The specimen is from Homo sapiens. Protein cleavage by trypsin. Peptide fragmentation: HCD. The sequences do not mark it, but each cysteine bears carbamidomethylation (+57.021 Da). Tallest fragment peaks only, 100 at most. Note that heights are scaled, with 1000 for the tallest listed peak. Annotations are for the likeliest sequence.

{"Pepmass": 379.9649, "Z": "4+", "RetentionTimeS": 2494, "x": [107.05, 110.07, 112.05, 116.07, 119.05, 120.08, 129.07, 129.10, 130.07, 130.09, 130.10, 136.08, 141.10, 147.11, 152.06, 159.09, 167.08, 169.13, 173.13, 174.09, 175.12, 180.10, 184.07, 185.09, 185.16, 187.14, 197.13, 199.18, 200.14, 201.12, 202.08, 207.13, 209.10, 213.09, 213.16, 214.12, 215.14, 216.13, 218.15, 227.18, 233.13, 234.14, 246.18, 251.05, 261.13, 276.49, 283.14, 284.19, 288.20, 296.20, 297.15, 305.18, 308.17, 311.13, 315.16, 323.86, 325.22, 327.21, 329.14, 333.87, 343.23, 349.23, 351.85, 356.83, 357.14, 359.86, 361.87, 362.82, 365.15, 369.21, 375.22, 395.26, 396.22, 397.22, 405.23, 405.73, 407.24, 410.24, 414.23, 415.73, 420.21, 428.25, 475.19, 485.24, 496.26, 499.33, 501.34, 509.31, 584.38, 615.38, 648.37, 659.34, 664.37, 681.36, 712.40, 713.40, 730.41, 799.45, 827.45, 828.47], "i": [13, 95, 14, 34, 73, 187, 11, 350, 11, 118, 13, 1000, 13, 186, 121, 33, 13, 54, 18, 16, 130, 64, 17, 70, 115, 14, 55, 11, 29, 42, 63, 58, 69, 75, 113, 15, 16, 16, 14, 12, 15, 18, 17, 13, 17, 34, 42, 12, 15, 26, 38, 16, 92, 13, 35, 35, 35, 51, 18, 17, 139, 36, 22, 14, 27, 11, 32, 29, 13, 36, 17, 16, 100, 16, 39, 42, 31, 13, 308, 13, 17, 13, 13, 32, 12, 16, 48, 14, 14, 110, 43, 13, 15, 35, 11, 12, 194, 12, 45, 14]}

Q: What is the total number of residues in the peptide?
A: Peptide length = 14 residues.

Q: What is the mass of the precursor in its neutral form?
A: Neutral mass = 4 × (m/z − 1.00728) = 1515.830 Da.

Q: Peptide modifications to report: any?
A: None.

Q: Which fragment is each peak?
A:
  129.10 y(1)-18
  130.09 y(1)-17
  136.08 Imm-Y
  147.11 y(1)
  169.13 internal PV-28
  173.13 internal SL-28
  174.09 internal NS-28
  184.07 internal NS-18
  185.09 internal PD-28
  185.16 a(2)
  197.13 internal PV
  201.12 internal SL
  202.08 internal NS
  213.09 internal PD
  213.16 b(2)
  214.12 internal VN
  216.13 internal SK
  233.13 internal YP-28
  246.18 y(2)
  261.13 internal YP
  276.49 y(8)^3
  297.15 internal NSL-18
  315.16 internal NSL
  325.22 y(3)-18
  327.21 b(3)
  343.23 y(3)
  357.14 internal PDGS
  396.22 b(4)-18
  405.23 y(8)-18^2
  414.23 b(4)
  485.24 internal PDGSK
  509.31 b(5)-18
  615.38 y(6)
  712.40 y(7)-18
  730.41 y(7)

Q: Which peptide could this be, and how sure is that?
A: LVNSLYPDGSKPVK - very high

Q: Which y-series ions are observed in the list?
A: y1, y2, y3, y6, y7 and y8.

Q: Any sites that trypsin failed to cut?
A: No missed sites.